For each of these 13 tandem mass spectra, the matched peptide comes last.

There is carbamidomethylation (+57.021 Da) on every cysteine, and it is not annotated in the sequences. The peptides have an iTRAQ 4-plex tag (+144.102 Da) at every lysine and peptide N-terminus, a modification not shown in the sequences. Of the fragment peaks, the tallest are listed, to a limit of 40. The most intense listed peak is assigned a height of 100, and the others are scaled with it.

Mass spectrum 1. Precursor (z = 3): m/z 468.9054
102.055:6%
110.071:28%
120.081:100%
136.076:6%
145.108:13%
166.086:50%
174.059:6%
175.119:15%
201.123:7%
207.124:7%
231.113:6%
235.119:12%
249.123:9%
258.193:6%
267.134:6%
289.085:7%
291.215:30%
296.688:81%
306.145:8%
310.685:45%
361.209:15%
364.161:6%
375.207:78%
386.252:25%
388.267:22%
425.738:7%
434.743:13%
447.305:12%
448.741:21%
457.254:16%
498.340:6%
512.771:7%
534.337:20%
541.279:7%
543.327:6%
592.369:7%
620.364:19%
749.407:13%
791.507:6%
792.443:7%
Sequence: LQPHEFQGGTF, 99%
Mods: only the fixed ones | Calculated mass: 1403.6955 Da | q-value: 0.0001 | Order not shown by the fragments: P3-H4
Peak annotations:
  102.055 Imm-E
  110.071 Imm-H
  120.081 Imm-F
  145.108 whole tag
  166.086 y1
  207.124 internal PH-CO
  235.119 internal PH
  249.123 y2-H2O
  258.193 b1
  267.134 y2
  306.145 y3-H2O
  310.685 b4²⁺
  364.161 internal PHE
  375.207 b5²⁺
  386.252 b2
  448.741 b6²⁺
  512.771 b7²⁺
  541.279 b8²⁺
  592.369 a4
  620.364 b4
  749.407 b5

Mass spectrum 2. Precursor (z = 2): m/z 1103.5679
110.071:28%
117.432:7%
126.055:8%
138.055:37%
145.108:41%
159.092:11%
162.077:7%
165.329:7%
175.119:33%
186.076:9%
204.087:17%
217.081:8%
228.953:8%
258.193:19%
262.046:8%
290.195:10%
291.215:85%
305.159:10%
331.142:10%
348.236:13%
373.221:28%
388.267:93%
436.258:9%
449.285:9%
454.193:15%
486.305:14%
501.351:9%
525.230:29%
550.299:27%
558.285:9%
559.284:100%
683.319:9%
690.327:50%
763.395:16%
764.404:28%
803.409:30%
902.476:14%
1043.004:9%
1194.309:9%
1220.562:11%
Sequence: IEGDMIVCAAYAHELPK isolated at M+1, 99%
Mods: only the fixed ones | Calculated mass: 2204.1213 Da | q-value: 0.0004 | Order not shown by the fragments: E2-D4, C8-E14
Peak annotations:
  110.071 Imm-H
  145.108 whole tag
  258.193 b1
  291.215 y1
  331.142 internal VCA
  388.267 y2
  501.351 y3
  559.284 b4
  690.327 b5
  803.409 b6
  902.476 b7

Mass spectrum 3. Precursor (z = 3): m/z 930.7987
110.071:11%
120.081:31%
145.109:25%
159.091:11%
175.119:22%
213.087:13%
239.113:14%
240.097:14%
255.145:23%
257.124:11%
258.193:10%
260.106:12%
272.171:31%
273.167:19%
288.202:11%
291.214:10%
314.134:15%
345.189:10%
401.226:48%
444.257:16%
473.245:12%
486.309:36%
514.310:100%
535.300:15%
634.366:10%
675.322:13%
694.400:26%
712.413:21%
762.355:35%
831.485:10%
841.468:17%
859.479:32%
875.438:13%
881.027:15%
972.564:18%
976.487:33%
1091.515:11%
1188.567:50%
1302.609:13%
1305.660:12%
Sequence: QQLPTFLQQMQNPDTLSAMSNPR isolated at M+1, 95%
Mods: only the fixed ones | Calculated mass: 2788.3758 Da | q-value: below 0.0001 | Order not shown by the fragments: P4-T5, Q8-Q11, A18-M19, S20-N21
Peak annotations:
  120.081 Imm-F
  145.109 whole tag
  175.119 y1
  213.087 internal PD
  255.145 y2-NH3
  257.124 internal QQ
  260.106 internal QM
  272.171 y2
  273.167 b1
  314.134 internal PDT
  401.226 b2
  473.245 y4
  514.310 b3
  675.322 y6
  694.400 b5-H2O
  712.413 b5
  762.355 y7
  831.485 a6
  841.468 b6-H2O
  859.479 b6
  875.438 y8
  972.564 b7
  976.487 y9
  1091.515 y10
  1188.567 y11
  1302.609 y12

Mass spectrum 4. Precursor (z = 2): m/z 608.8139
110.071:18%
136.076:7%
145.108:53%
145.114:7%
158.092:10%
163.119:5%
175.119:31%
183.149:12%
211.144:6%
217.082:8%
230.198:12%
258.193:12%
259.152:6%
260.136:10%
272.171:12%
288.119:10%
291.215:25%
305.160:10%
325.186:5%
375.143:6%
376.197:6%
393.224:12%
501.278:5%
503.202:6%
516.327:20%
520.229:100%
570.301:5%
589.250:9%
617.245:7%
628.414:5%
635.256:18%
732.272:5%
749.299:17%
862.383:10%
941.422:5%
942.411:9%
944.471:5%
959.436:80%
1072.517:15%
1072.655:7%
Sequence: IPLNN[+0.9840]GAGCR, 99%
Mods: deamidation on N5 | Calculated mass: 1215.6152 Da | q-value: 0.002 | Order not shown by the fragments: G6-C9
Peak annotations:
  145.108 whole tag
  158.092 y1-NH3
  175.119 y1
  183.149 internal PL-CO
  211.144 internal PL
  230.198 a1
  258.193 b1
  325.186 internal PLN
  375.143 y3-NH3
  503.202 y5-NH3
  520.229 y5
  635.256 y6
  732.272 y7-NH3
  749.299 y7
  862.383 y8
  942.411 y9-NH3
  959.436 y9

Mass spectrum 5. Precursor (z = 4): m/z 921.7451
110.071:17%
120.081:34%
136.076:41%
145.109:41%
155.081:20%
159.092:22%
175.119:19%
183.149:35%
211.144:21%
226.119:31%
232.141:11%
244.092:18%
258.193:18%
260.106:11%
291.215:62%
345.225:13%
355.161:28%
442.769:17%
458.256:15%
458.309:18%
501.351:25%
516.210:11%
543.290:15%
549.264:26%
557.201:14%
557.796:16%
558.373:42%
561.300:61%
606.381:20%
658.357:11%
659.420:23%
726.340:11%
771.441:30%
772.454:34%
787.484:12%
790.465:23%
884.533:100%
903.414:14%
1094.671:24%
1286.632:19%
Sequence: SLSEPLTGNAGDISGTIGPIMQFSAPIPGATGPIK isolated at M+1, 90%
Mods: only the fixed ones | Calculated mass: 3681.9531 Da | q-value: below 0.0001 | Order not shown by the fragments: S3-E4, T7-D12, I13-A25, P26-I27, G29-A30, P33-I34
Peak annotations:
  120.081 Imm-F
  145.109 whole tag
  155.081 internal GP
  183.149 internal PL-CO
  211.144 internal PL
  226.119 internal PGA
  232.141 b1
  244.092 internal AGD
  260.106 internal MQ
  291.215 y1
  345.225 b2
  442.769 y8²⁺
  501.351 y3
  543.290 b4-H2O
  558.373 y4
  561.300 b4
  658.357 b5
  659.420 y5
  771.441 b6
  787.484 y7
  884.533 y8
  1094.671 y10
  1286.632 b12

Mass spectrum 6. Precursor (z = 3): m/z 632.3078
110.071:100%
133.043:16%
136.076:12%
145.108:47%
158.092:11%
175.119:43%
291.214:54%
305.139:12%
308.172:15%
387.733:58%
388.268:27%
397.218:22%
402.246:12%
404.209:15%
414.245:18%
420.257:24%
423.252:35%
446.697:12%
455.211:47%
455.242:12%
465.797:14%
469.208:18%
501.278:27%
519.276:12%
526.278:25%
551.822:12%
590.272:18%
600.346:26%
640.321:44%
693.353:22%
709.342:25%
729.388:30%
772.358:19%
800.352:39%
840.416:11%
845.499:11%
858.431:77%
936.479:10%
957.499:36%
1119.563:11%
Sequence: YFANCHVEEVSPAAR isolated at M+1, 99%
Mods: only the fixed ones | Calculated mass: 1892.8961 Da | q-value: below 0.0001 | Order not shown by the fragments: P12-A14
Peak annotations:
  110.071 Imm-H
  133.043 Imm-C(cam)
  136.076 Imm-Y
  145.108 whole tag
  158.092 y1-NH3
  175.119 y1
  308.172 b1
  397.218 y4-NH3
  414.245 y4
  455.242 b2
  469.208 b6²⁺
  501.278 y5
  526.278 b3
  600.346 y6
  640.321 b4
  729.388 y7
  772.358 a5
  800.352 b5
  840.416 y8-H2O
  858.431 y8
  957.499 y9

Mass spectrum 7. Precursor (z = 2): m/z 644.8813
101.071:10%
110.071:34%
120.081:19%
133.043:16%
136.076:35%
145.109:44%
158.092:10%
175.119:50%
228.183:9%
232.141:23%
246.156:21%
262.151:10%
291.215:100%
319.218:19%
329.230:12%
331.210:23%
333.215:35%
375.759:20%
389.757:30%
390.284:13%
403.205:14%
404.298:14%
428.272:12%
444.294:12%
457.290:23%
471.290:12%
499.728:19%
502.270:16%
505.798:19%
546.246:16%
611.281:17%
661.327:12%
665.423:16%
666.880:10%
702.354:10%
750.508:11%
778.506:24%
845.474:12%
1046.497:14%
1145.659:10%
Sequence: SVIYYQVK isolated at M+1, 98%
Mods: only the fixed ones | Calculated mass: 1286.7478 Da | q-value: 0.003 | Order not shown by the fragments: Y4-Q6
Peak annotations:
  101.071 Imm-Q
  136.076 Imm-Y
  145.109 whole tag
  232.141 b1
  291.215 y1
  331.210 b2
  390.284 y2
  444.294 b3

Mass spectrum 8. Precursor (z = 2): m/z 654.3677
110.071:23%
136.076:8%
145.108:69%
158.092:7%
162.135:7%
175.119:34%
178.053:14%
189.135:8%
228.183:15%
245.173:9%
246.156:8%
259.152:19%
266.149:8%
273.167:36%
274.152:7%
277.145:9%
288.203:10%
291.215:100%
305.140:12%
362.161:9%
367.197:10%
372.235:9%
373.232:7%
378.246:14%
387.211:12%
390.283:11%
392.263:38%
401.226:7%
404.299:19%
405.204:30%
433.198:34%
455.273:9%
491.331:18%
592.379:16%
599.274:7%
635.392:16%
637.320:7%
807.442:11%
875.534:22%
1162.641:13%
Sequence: CGAPSVTVTK, 99%
Mods: only the fixed ones | Calculated mass: 1306.7159 Da | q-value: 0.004 | Order not shown by the fragments: P4-V6
Peak annotations:
  145.108 whole tag
  277.145 a1
  291.215 y1
  305.140 b1
  362.161 b2
  392.263 y2
  405.204 a3
  433.198 b3
  491.331 y3
  592.379 y4
  599.274 b5-H2O
  875.534 y7

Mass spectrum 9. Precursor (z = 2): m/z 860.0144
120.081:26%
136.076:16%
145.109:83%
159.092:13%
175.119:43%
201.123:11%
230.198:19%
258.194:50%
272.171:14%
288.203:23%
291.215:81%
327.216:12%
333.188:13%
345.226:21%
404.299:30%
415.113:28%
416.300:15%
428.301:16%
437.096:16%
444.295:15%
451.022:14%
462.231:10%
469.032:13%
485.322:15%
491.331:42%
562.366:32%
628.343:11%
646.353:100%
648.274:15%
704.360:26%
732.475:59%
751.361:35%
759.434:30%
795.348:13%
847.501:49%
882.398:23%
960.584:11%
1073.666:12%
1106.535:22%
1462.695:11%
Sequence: ISVSDLIN[+0.9840]GIASLK, 99%
Mods: deamidation on N8 | Calculated mass: 1718.0069 Da | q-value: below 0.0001 | Order not shown by the fragments: S4-D5, G9-I10
Peak annotations:
  145.109 whole tag
  201.123 internal SL
  230.198 a1
  258.194 b1
  291.215 y1
  327.216 b2-H2O
  345.226 b2
  404.299 y2
  416.300 a3
  444.295 b3
  491.331 y3
  562.366 y4
  628.343 b5-H2O
  646.353 b5
  732.475 y6
  759.434 b6
  847.501 y7
  960.584 y8
  1073.666 y9

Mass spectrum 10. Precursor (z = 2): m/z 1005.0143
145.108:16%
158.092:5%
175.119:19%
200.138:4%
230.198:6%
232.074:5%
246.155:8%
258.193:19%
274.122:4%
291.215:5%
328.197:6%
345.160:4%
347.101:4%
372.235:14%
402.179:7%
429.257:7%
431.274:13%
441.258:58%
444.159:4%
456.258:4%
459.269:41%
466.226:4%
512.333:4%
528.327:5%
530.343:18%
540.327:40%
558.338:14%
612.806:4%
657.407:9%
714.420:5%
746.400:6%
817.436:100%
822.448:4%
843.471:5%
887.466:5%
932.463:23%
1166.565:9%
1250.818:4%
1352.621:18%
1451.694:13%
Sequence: LNSVVGEYAN[+0.9840]ACLQVAR, 99%
Mods: deamidation on N10 | Calculated mass: 2008.0170 Da | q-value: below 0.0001 | Order not shown by the fragments: Y8-A9, C12-V15
Peak annotations:
  145.108 whole tag
  158.092 y1-NH3
  175.119 y1
  230.198 a1
  232.074 internal AC
  246.155 y2
  258.193 b1
  274.122 internal CL
  328.197 y3-NH3
  345.160 internal ACL
  347.101 internal N[+0.9840]AC
  372.235 b2
  402.179 internal CLQ
  431.274 a3
  441.258 b3-H2O
  456.258 y4-NH3
  459.269 b3
  530.343 a4
  540.327 b4-H2O
  558.338 b4
  657.407 b5
  714.420 b6
  746.400 y6
  817.436 y7
  843.471 b7
  932.463 y8
  1166.565 y10
  1352.621 y12
  1451.694 y13

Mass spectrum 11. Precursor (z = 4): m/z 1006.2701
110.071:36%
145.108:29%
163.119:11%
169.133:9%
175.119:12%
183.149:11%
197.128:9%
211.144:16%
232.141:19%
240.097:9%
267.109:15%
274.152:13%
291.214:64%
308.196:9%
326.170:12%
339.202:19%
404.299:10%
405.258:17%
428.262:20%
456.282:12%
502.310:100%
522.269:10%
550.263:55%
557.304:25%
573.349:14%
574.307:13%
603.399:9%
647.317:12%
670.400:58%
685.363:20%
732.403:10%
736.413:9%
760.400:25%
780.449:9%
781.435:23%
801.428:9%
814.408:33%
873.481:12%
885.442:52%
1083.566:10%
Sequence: SPVEQEAPLQAPESHFETIVDTPPIHEVQPAPNK isolated at M+2, 85%
Mods: only the fixed ones | Calculated mass: 4019.0520 Da | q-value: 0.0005 | Order not shown by the fragments: P2-V3, P8-Q29
Peak annotations:
  110.071 Imm-H
  145.108 whole tag
  169.133 internal PV-CO
  183.149 internal PL-CO
  197.128 internal PV
  211.144 internal PL
  232.141 b1
  267.109 internal HE
  291.214 y1
  308.196 internal PPI
  326.170 internal PVE
  339.202 internal PLQ
  405.258 y2
  428.262 b3
  502.310 y3
  557.304 b4
  573.349 y4
  670.400 y5
  685.363 b5
  781.435 y6-NH3
  814.408 b6
  885.442 b7

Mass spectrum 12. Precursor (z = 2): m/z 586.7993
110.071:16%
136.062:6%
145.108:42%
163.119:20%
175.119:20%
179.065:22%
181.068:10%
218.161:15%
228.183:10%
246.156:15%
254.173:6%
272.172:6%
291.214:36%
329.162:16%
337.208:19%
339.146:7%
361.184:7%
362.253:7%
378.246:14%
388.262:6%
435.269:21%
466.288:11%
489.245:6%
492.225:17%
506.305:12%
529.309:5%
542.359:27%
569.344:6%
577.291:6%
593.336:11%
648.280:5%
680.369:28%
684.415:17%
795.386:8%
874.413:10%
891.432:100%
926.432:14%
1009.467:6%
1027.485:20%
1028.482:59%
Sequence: TMDSSAGSK isolated at M+1, 99%
Mods: only the fixed ones | Calculated mass: 1170.5794 Da | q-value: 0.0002 | Order not shown by the fragments: none
Peak annotations:
  145.108 whole tag
  218.161 a1
  246.156 b1
  291.214 y1
  378.246 y2
  435.269 y3
  492.225 b3
  506.305 y4
  577.291 precursor-H2O²⁺
  593.336 y5
  648.280 b5-H2O
  680.369 y6
  795.386 y7
  926.432 y8

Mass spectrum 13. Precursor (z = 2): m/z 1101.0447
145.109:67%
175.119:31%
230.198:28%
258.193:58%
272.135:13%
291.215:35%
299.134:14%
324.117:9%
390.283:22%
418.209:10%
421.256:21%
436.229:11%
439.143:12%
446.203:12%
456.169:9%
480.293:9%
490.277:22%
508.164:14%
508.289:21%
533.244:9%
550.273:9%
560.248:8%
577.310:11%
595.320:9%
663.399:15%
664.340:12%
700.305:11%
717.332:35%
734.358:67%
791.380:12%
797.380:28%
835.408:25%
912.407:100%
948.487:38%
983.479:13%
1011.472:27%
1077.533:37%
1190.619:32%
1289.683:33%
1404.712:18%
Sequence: LYSSSDDVIELTPSNFNR, 99%
Mods: only the fixed ones | Calculated mass: 2200.0770 Da | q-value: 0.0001 | Order not shown by the fragments: S5-D6, P13-S14, F16-N17
Peak annotations:
  145.109 whole tag
  175.119 y1
  230.198 a1
  258.193 b1
  272.135 y2-NH3
  299.134 internal PSN
  421.256 b2
  436.229 y3
  446.203 internal PSNF
  480.293 a3
  490.277 b3-H2O
  508.289 b3
  533.244 y4-NH3
  550.273 y4
  560.248 internal PSNFN
  577.310 b4-H2O
  595.320 b4
  664.340 b5-H2O
  717.332 y6-NH3
  734.358 y6
  797.380 b6
  835.408 y7
  912.407 b7
  948.487 y8
  983.479 a8
  1011.472 b8
  1077.533 y9
  1190.619 y10
  1289.683 y11
  1404.712 y12

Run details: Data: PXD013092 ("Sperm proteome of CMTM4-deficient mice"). Sampled organism(s): Mus musculus. Sample details: material: sperm; itraq mix: Cmtm4 knockout and wild type. Protease: trypsin. The peptides were measured on Q Exactive.